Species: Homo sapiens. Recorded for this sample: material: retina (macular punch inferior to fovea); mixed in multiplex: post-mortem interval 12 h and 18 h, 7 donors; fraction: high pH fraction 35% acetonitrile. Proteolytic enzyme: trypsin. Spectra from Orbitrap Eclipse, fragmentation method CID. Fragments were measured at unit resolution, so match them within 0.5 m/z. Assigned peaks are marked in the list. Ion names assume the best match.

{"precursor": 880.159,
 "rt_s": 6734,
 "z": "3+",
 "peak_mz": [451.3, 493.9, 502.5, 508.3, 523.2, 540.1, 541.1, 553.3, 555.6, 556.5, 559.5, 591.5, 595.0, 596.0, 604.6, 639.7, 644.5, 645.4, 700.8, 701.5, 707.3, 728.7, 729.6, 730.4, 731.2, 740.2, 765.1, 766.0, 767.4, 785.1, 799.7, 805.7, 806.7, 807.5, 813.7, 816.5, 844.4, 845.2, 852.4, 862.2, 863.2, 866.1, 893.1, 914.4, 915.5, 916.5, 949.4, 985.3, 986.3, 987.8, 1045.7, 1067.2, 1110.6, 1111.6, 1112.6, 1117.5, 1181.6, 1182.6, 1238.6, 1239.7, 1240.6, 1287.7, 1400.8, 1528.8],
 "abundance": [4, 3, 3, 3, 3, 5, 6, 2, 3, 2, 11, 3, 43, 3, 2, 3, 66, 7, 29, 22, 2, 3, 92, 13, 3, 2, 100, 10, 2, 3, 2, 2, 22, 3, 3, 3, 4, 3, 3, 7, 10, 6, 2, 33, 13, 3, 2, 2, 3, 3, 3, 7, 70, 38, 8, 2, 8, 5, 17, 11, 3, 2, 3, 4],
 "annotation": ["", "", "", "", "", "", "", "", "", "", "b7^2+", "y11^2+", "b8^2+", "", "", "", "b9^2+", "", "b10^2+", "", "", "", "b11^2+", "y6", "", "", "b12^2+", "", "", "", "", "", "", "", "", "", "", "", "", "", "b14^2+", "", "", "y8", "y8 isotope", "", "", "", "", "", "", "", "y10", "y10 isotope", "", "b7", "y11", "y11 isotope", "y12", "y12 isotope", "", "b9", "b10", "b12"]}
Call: (tmtpro)-TDPWSLLAVLGAPVPSDLQAQR
Certainty: fairly confident, 90%
Calculated mass: 2637.4451 Da | Intensity explained: 75% | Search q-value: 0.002 | Protein: Superkiller complex protein 2 (SKIC2, Q15477) | Species: Homo sapiens